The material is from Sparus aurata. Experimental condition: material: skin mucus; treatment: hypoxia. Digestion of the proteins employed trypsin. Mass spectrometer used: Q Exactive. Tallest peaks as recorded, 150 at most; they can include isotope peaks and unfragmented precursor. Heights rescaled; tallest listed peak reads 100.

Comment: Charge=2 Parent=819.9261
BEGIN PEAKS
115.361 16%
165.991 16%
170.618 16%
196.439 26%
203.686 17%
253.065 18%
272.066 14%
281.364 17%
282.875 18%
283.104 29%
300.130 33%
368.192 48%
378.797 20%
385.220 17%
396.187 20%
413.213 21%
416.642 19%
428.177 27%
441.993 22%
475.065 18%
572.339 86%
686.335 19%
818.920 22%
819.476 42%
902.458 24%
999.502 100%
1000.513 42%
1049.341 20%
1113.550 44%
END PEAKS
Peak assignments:
y5	572.339
y8 +SQD	902.458
y9 +P	999.502
y10 +N	1113.550
b3 +QGN	300.130
b4 +I	413.213
b3-NH3	283.104
b4-NH3	396.187
a4	385.220
int(PSQD)	428.177
y9 M+1	1000.513
Assignment: QGNIINPSQDPQLSK
P(correct): 90%
Close rivals: -
Formula: C69H115N21O25; Calculated mass: 1637.8373 Da; Precursor mass error: +0.2 ppm; Protein match: 2-oxoisovalerate dehydrogenase subunit alpha (BCKDHA, A0A671XLX9); Residues: 86-100; Protein's organism: Sparus aurata